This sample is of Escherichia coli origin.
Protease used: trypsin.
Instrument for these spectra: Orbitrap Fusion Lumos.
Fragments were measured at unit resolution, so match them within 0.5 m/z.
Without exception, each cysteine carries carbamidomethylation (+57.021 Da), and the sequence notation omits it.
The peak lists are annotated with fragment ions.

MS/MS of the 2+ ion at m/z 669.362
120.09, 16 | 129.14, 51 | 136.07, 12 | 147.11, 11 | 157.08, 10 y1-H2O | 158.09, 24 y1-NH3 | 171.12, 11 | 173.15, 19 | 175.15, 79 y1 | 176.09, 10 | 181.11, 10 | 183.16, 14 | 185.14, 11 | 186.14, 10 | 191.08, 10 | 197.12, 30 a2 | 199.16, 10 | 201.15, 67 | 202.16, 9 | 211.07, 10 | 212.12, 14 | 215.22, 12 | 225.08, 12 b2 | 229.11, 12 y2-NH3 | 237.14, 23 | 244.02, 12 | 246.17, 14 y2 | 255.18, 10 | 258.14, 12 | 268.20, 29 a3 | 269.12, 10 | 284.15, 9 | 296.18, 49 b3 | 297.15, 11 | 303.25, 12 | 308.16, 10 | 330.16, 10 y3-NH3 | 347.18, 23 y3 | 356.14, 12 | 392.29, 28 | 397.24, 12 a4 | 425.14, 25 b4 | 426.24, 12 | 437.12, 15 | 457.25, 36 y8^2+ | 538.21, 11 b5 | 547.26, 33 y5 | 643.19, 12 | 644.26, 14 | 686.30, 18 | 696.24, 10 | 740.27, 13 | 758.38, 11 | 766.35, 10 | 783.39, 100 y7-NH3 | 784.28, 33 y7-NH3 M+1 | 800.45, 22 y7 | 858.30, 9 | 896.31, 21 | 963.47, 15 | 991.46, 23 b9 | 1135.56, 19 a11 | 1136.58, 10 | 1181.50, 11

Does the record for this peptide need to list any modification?
Yes, this peptide carries cyclisation to pyroglutamate on the N-terminus.

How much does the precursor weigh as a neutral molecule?
1336.709 Da, found by subtracting 1.00728 from the m/z and multiplying the difference by 2.

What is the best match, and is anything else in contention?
{"[Gln->pyro-Glu]-QLAELPRAETAR": "99%"}

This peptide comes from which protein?
Histidinol dehydrogenase (hisD, Q8X8T3), residues 288 to 299.